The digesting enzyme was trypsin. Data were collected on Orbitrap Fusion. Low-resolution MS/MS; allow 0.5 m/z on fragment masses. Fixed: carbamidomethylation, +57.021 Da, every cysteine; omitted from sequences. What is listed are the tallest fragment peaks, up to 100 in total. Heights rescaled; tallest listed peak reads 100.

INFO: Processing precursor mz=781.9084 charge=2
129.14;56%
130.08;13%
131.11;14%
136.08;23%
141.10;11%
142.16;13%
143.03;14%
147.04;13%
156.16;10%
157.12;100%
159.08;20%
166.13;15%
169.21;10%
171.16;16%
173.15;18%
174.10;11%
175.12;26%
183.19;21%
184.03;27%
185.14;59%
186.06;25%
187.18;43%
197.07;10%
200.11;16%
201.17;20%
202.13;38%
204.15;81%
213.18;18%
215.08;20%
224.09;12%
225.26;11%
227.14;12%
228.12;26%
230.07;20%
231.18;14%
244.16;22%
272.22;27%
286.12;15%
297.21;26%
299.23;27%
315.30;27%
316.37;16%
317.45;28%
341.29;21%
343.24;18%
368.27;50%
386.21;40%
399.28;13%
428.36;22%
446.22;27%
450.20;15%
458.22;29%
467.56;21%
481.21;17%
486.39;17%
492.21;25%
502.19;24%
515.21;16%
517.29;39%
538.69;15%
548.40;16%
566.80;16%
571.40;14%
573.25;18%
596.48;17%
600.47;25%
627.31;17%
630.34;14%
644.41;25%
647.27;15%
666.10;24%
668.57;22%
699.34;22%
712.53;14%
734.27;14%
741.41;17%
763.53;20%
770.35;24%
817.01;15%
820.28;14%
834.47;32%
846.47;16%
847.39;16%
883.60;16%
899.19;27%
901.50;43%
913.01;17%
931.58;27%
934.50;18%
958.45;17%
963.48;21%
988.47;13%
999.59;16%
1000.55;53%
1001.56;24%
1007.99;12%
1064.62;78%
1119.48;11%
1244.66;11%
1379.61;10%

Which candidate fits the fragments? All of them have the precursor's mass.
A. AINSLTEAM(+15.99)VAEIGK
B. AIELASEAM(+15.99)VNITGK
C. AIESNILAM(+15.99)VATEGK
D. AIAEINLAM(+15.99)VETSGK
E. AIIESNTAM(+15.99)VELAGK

Choice A (AINSLTEAM(+15.99)VAEIGK).

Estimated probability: 99%
What each peak is: 147.04 = y1; 204.15 = y2; 446.22 = y4; 517.29 = y5; 763.53 = y7; 834.47 = y8; 963.48 = y9; 1064.62 = y10; 185.14 = b2; 299.23 = b3; 386.21 = b4; 600.47 = b6; 129.14 = y1-H2O; 368.27 = b4-H2O; 481.21 = b5-H2O; 157.12 = a2